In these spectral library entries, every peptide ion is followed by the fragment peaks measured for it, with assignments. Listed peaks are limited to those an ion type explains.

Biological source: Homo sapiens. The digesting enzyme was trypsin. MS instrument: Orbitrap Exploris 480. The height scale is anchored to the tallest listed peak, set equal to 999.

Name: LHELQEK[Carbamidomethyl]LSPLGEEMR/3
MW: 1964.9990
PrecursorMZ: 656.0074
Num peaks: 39
110.071 201 immonium H
175.120 136 y1
201.124 33 internal LS
223.153 152 a2
251.150 490 b2
267.111 56 internal HE
306.161 146 y2
353.182 46 internal ELQ-H2O
362.182 20 b3-H2O
371.191 32 internal ELQ
380.193 217 b3
416.205 187 y7++
435.203 66 y3
459.740 105 b7-NH3++
468.252 52 b7++
493.277 51 b4
500.237 24 internal ELQE
524.793 48 b8++
559.301 71 b9-H2O++
564.245 31 y4
568.310 63 b9++
608.820 76 y10++
616.834 32 b10++
618.311 244 y15+++
728.362 112 y12-H2O++
734.350 222 y6
750.379 119 b6
793.914 124 y13++
814.375 49 y7-NH3
822.416 41 b14-NH3++
831.403 999 y7
849.431 102 y14-H2O++
858.435 207 y14++
918.435 782 y8
935.501 71 b7
1031.519 386 y9
1135.608 37 b9
1216.636 87 y10
1345.677 79 y11
P(correct): 0.90